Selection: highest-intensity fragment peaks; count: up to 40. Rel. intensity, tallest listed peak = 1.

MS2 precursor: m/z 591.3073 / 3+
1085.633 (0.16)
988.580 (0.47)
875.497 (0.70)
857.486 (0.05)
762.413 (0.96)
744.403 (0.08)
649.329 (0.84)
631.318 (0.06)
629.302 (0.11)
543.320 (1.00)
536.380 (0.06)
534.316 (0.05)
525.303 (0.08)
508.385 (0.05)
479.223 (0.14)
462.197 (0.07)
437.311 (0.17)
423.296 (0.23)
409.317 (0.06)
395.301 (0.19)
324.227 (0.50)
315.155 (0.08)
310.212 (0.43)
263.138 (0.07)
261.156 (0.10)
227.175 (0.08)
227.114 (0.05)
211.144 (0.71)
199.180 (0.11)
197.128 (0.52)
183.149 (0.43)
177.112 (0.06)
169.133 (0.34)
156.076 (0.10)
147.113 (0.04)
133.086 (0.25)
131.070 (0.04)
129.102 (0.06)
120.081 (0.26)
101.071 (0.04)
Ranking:
* IPSGGLLQTFEPSAFAH, 55%
Precursor neutral mass: 1770.900 Da
Peaks accounted for: 101.07 (imm. Q), 120.08 (imm. F), 156.08 (y1), 183.15 (a2), 211.14 (b2), 227.11 (y2), 315.16 (y6(2+)), 525.30 (b6), 629.30 (y6)

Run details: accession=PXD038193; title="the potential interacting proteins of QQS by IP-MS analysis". Species of origin: Arabidopsis thaliana. Sample details: material: anthers; time: flower stage 12-15; genotype: QQS overexpression (35S:QQS-GFP); extract: anti-GFP immunoprecipitation. The digestion used trypsin. Recorded with HCD fragmentation (instrument: LTQ).